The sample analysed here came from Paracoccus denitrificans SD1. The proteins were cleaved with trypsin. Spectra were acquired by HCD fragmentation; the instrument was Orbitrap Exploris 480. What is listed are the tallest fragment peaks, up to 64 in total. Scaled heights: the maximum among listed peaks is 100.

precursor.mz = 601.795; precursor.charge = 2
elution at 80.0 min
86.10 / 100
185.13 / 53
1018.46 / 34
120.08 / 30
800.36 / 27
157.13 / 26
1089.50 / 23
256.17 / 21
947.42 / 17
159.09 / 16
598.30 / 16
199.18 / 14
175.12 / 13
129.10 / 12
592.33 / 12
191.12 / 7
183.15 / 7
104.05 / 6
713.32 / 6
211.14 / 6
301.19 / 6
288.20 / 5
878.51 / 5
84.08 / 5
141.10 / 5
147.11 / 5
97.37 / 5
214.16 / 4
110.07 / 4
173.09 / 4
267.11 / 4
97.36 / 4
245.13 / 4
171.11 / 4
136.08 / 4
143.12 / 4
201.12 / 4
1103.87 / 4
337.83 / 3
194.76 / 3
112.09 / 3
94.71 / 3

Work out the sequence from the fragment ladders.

The precursor appears at m/z 601.795 with charge 2+; its neutral mass is 1201.575 Da.

Starting from water plus a proton (19.018), the y series reads from the C-terminus:
y1 175.12: +156.10 = R
y 598.30: +423.18 = an unresolved gap
y 713.32: +115.02 = D
y 800.36: +87.04 = S
y 947.42: +147.06 = F
y 1018.46: +71.04 = A
y 1089.50: +71.04 = A
From: last y ion; to: whole peptide (MH+); difference: 113.08 = L/I

b series read N-terminus first; origin at a proton (1.007):
b2 185.13: +184.12 = a mass that would fit A + L/I
b3 256.17: +71.04 = A

From these steps alone: LAAFSD[423.18 Da]R. L is written for L/I.

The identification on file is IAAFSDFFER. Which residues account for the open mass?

423.18: FFE, 423.179 by calculation
The peptide's calculated mass is 1201.577 Da.

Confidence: high, 99%
Ion assignments: immonium L/I at 86.10 | immonium R-NH3 at 112.09 | immonium F at 120.08 | a2+ at 157.13 | y1+ at 175.12 | b2+ at 185.13 | b3+ at 256.17 | y4+ at 598.30 | y5+ at 713.32 | y6+ at 800.36 | y7+ at 947.42 | y8+ at 1018.46 | y9+ at 1089.50